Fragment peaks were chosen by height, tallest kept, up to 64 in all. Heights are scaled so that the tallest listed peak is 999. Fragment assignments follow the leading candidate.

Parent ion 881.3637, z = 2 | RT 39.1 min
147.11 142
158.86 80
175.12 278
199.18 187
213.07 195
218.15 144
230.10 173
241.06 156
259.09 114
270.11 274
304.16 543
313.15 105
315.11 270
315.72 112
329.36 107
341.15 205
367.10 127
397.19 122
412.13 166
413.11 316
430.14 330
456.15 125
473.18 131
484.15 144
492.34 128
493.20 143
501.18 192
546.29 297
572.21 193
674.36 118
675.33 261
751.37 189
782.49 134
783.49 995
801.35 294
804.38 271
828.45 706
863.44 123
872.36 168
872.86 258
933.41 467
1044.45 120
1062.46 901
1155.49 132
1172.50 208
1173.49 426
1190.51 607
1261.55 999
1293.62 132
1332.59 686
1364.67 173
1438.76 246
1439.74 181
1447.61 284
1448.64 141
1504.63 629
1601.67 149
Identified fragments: 175.12 [y1 +R]; 304.16 [y2 +E]; 546.29 [y4 +LE]; 675.33 [y5 +E]; 804.38 [y6 +E]; 933.41 [y7 +E]; 1062.46 [y8 +E]; 1190.51 [y9 +Q]; 1261.55 [y10 +A]; 1332.59 [y11 +A]; 1447.61 [y12 +D]; 1504.63 [y13 +G]; 1601.67 [y14 +P]; 801.35 [y14++]; 315.11 [b3 +C[Carbamidomethyl]PG]; 430.14 [b4 +D]; 501.18 [b5 +A]; 572.21 [b6 +A]; 1044.45 [y8-H2O]; 1172.50 [y9-H2O]; 1173.49 [y9-NH3]; 412.13 [b4-H2O]; 230.10 [a2]; 473.18 [a5]; 872.36 [prec-H2O++]; 872.86 [prec-NH3++]; 259.09 [int. EE]; 270.11 [int. PGD]; 341.15 [int. PGDA]
Leading candidate: C[Carbamidomethyl]PGDAAQEEEELEER
Match confidence: 0.99
Modifications: carbamidomethylation on C1
Monoisotopic mass: 1760.7159 Da
Precursor mass error: -1.7 ppm
Matched intensity: 64%
Protein match: Chondroadherin-like protein (CHADL, Q6NUI6)
Protein's organism: Homo sapiens
Neutral mass: 1760.713 Da
Stretches of unproven order: L12-E13

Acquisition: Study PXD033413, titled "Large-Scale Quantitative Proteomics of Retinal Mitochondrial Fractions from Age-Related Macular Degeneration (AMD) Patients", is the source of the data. Sample from Homo sapiens. Conditions of this sample: material: retinal pigment epithelium, organelle-enriched fraction; clinical group: no AMD (Minnesota Grading System stage 1). The protease used was trypsin. The experiment used Orbitrap Fusion Lumos as its mass spectrometer.